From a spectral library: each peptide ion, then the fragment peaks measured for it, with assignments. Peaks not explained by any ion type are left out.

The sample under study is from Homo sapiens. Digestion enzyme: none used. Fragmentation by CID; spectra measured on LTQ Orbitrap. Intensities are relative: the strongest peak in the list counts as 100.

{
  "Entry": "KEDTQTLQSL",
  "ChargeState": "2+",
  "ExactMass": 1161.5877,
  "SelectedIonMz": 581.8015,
  "moz": [219.133, 242.149, 329.180, 330.165, 347.191, 373.171, 460.274, 463.732, 472.737, 474.219, 507.246, 516.252, 561.324, 572.795, 585.253, 602.277, 689.384, 703.324, 816.408, 944.466, 1031.493],
  "I": [24, 4, 14, 5, 21, 4, 9, 5, 5, 6, 27, 33, 21, 100, 5, 29, 6, 18, 63, 91, 7],
  "label": ["y2+", "int(LQ)", "y3-H2O+", "y3-NH3+", "y3+", "b3+", "y4+", "b8-H2O++", "b8++", "b4+", "b9-H2O++", "b9++", "y5+", "parent-H2O++", "b5-NH3+", "b5+", "y6+", "b6+", "b7+", "b8+", "b9+"]
}
Confidence in the match: high

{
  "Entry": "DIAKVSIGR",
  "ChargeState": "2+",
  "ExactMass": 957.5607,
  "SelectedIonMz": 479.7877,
  "moz": [200.139, 201.123, 229.118, 232.141, 300.155, 330.213, 345.224, 365.732, 422.274, 428.250, 432.256, 470.781, 471.276, 499.323, 509.309, 510.297, 527.319, 531.325, 614.350, 659.420, 730.458],
  "I": [13, 27, 13, 3, 6, 14, 6, 47, 31, 7, 62, 9, 39, 3, 9, 5, 16, 100, 3, 25, 33],
  "label": ["int(AK)", "a2+", "b2+", "y2+", "b3+", "y6++", "y3+", "y7++", "y8++", "b4+", "y4+", "parent-H2O++", "parent-NH3++", "a5+", "b5-H2O+", "b5-NH3+", "b5+", "y5+", "b6+", "y6+", "y7+"]
}
Confidence in the match: high

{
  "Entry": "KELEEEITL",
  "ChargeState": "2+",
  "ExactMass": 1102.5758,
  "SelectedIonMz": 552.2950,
  "moz": [215.139, 233.149, 346.234, 371.230, 475.277, 486.748, 500.272, 543.290, 604.321, 629.316, 733.364, 758.357, 871.442, 954.484, 972.489],
  "I": [5, 45, 4, 4, 9, 41, 11, 35, 7, 16, 5, 16, 100, 5, 67],
  "label": ["y2-H2O+", "y2+", "y3+", "b3+", "y4+", "b8++", "b4+", "parent-H2O++", "y5+", "b5+", "y6+", "b6+", "b7+", "b8-H2O+", "b8+"]
}
Confidence in the match: high

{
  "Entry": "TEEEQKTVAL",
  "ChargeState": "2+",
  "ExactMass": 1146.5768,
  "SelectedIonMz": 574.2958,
  "moz": [203.139, 231.097, 464.225, 499.745, 508.745, 531.352, 565.294, 599.231, 617.246, 745.337, 788.453, 846.383, 917.496, 945.451, 1016.490],
  "I": [18, 9, 7, 21, 22, 6, 16, 6, 16, 6, 9, 10, 26, 100, 21],
  "label": ["y2+", "b2+", "b8-H2O++", "b9-H2O++", "b9++", "y5+", "parent-H2O++", "b5-H2O+", "b5+", "b6+", "y7+", "b7+", "y8+", "b8+", "b9+"]
}
Confidence in the match: high